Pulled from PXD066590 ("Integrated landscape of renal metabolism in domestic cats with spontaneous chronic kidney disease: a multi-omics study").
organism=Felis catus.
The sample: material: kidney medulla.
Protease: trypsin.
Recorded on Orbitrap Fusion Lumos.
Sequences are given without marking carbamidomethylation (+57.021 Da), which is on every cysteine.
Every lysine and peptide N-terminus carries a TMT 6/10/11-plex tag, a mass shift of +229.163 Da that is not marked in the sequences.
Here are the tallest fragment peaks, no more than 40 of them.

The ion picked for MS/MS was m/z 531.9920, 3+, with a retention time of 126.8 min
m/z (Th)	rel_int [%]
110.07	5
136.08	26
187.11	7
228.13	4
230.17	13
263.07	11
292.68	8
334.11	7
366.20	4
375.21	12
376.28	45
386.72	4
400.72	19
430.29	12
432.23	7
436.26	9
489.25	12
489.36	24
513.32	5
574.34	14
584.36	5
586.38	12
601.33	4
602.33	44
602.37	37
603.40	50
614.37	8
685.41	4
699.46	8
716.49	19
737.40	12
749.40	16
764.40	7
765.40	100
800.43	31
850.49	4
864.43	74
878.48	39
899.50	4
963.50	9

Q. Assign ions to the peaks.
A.
y1 +K: 376.28
y2 +L: 489.36
y3 +N: 603.40
y4 +I: 716.49
b2 +SD: 432.23
b3 +G: 489.25
b4 +I: 602.33
b5 +Y: 765.40
b6 +I: 878.48
y3-NH3: 586.38
y4-NH3: 699.46
a4: 574.34
a5: 737.40
a6: 850.49
IN internal: 228.13
imm. Y: 136.08
whole tag: 230.17

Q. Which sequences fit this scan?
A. SDGIYIINLK (very high, 99%)

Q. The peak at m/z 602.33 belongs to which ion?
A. m/z 602.33 is due to b4, that is, the first 4 residues (SDGI), charge 1+.

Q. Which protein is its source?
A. Small ribosomal subunit protein uS2 (RPSA, A0ABI7WWY9), residues 43 to 52.